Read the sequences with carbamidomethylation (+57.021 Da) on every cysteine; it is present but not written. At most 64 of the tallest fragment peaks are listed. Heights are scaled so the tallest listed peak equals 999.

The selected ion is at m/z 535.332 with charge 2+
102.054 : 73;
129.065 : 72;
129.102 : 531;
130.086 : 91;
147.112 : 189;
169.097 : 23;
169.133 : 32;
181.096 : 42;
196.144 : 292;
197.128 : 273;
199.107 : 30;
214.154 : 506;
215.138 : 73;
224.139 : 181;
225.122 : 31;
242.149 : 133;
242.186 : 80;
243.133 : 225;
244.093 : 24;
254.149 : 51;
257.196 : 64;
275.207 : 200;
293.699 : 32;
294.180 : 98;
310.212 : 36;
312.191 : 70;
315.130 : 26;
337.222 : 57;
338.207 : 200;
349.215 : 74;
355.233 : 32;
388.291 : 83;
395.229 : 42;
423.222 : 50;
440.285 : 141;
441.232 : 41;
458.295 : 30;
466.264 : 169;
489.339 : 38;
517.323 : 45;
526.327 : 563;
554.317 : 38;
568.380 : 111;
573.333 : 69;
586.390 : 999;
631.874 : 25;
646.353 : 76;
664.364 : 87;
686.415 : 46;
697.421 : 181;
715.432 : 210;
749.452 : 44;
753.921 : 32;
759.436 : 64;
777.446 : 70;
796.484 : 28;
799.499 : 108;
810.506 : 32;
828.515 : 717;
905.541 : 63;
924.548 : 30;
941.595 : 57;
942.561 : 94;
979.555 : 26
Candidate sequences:
1. QILEPTIKK (confident)
Modified residues: none
Chemical formula: C49H88N12O14
Monoisotopic mass: 1068.6543 Da
Intensity explained: 83%
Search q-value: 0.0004
Source protein: Amidophosphoribosyltransferase (Fjoh_1130, A5FKV7)
Protein's organism: Flavobacterium johnsoniae
Fragment annotation:
102.054 E immonium
129.102 y1-H2O+
130.086 y1-NH3+
147.112 y1+
181.096 int PT-H2O
197.128 int TI-H2O
199.107 int PT
214.154 a2+
215.138 int TI
224.139 b2-H2O+
225.122 b2-NH3+
242.149 b2+
242.186 int IK
243.133 int LE
257.196 y2-H2O+
275.207 y2+
293.699 y5++
294.180 int PTI-H2O
312.191 int PTI
337.222 b3-H2O+
338.207 b3-NH3+
349.215 y6-H2O++
355.233 b3+
388.291 y3+
440.285 int PTIK
441.232 int LEPT
466.264 b4-H2O+
489.339 y4+
526.327 precursor-H2O++
568.380 y5-H2O+
586.390 y5+
664.364 b6-H2O+
697.421 y6-H2O+
715.432 y6+
777.446 b7-H2O+
810.506 y7-H2O+
828.515 y7+
905.541 b8-H2O+
941.595 y8+

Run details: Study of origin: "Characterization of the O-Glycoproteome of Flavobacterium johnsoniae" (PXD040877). The specimen is from Flavobacterium johnsoniae UW101. The sample: strain: UW101; extract: SDS-PAGE gel bands, trypsin digest. Peptides were generated by digestion with trypsin. Instrument used: Orbitrap Fusion Lumos.